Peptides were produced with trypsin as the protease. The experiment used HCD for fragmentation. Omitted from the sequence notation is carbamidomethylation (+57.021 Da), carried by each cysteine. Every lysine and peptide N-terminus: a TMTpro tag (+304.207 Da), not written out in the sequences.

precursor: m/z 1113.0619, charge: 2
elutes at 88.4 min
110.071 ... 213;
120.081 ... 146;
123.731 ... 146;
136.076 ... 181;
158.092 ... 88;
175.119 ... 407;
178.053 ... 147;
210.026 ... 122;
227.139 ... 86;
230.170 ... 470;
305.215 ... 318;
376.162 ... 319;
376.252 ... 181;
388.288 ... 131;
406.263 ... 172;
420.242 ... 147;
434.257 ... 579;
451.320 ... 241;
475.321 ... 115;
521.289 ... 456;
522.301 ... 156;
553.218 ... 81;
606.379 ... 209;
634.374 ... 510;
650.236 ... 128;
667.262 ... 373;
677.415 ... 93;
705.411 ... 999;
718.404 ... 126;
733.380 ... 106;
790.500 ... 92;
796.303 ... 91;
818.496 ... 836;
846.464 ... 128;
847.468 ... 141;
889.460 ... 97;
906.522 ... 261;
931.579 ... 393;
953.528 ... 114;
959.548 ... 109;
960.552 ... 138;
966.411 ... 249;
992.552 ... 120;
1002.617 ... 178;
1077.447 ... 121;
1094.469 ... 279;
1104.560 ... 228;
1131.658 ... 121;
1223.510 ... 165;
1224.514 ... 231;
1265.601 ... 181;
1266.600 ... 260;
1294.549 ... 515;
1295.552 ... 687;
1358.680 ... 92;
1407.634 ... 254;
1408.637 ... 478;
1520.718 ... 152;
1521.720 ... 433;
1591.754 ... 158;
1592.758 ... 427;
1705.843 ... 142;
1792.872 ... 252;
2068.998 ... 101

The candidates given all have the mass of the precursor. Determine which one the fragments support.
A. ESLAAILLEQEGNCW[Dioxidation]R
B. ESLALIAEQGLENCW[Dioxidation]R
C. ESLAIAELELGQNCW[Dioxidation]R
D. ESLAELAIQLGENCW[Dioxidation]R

Final answer: B, ESLALIAEQGLENCW[Dioxidation]R. Compare the matched b and y ions: 11 for A, 19 for B, 13 for C and 13 for D.

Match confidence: probable, 90%
Ions assigned: y1-NH3 = 158.092; y1 = 175.119; intact tag = 305.215; y2-NH3 = 376.162; a1 = 406.263; b1 = 434.257; b2 = 521.289; y3 = 553.218; a3 = 606.379; b3 = 634.374; y4-NH3 = 650.236; y4 = 667.262; a4 = 677.415; b4 = 705.411; a5 = 790.500; y5 = 796.303; b5 = 818.496; b6 = 931.579; y7 = 966.411; b7 = 1002.617; y8-NH3 = 1077.447; y8 = 1094.469; parent-NH3++ = 1104.560; b8 = 1131.658; y9 = 1223.510; y9 isotope = 1224.514; y10 = 1294.549; y10 isotope = 1295.552; y11 = 1407.634; y12 = 1520.718; y13 = 1591.754